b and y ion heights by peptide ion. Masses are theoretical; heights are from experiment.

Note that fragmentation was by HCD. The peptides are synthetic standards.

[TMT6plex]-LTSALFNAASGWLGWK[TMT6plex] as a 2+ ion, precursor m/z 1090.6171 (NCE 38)
343.254 ... 72 (b1)
376.276 ... 93 (y1)
444.302 ... 30 (b2)
531.334 ... 53 (b3)
562.355 ... 34 (y2)
602.371 ... 100 (b4)
619.377 ... 90 (y3)
715.455 ... 77 (b5)
732.461 ... 43 (y4)
862.524 ... 36 (b6)
918.540 ... 16 (y5)
975.561 ... 29 (y6)
976.567 ... 51 (b7)
1047.604 ... 35 (b8)
1062.593 ... 35 (y7)
1118.641 ... 21 (b9)
1133.630 ... 25 (y8)
1204.668 ... 14 (y9)
1205.673 ... 17 (b10)
1262.694 ... 19 (b11)
1318.711 ... 14 (y10)
1448.774 ... 10 (b12)
1465.779 ... 15 (y11)
1561.858 ... 4 (b13)
1578.863 ... 7 (y12)

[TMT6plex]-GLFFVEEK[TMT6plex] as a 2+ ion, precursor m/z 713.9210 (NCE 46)
287.192 ... 100 (b1)
376.276 ... 27 (y1)
400.276 ... 77 (b2)
505.318 ... 14 (y2)
547.344 ... 58 (b3)
634.361 ... 11 (y3)
694.413 ... 29 (b4)
733.429 ... 6 (y4)
793.481 ... 7 (b5)
880.498 ... 4 (y5)
922.524 ... 5 (b6)
1027.566 ... 1 (y6)
1051.566 ... 1 (b7)

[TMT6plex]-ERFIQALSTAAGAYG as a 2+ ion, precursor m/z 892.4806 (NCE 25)
239.103 ... 8 (y2)
367.161 ... 2 (y4)
438.198 ... 3 (y5)
509.235 ... 2 (y6)
587.843 ... 4 (b8^2)
638.367 ... 7 (b9^2)
673.885 ... 15 (b10^2)
709.404 ... 29 (b11^2)
737.914 ... 51 (b12^2)
773.433 ... 100 (b13^2)
775.466 ... 4 (b4)
854.965 ... 44 (b14^2)
1087.646 ... 6 (b7)
1174.678 ... 3 (b8)
1346.763 ... 3 (b10)
1417.800 ... 4 (b11)
1545.859 ... 3 (b13)

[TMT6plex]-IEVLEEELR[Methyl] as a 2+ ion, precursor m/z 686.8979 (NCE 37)
189.135 ... 100 (y1)
302.219 ... 48 (y2)
343.254 ... 40 (b1)
431.261 ... 20 (y3)
472.297 ... 49 (b2)
560.304 ... 17 (y4)
571.365 ... 35 (b3)
684.449 ... 28 (b4)
689.346 ... 8 (y5)
802.430 ... 12 (y6)
813.492 ... 27 (b5)
901.499 ... 16 (y7)
942.535 ... 23 (b6)
1030.542 ... 24 (y8)
1071.577 ... 33 (b7)
1184.661 ... 7 (b8)

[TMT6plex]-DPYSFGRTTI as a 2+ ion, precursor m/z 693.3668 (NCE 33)
132.102 ... 1 (y1)
233.150 ... 5 (y2)
345.197 ... 100 (b1)
442.250 ... 1 (b2)
521.272 ... 2 (y9^2)
526.772 ... 17 (b7^2)
547.320 ... 2 (y5)
577.296 ... 5 (b8^2)
605.313 ... 6 (b3)
627.819 ... 7 (b9^2)
692.345 ... 9 (b4)
694.388 ... 7 (y6)
781.420 ... 5 (y7)
839.414 ... 5 (b5)
896.435 ... 4 (b6)
944.484 ... 2 (y8)
1041.536 ... 76 (y9)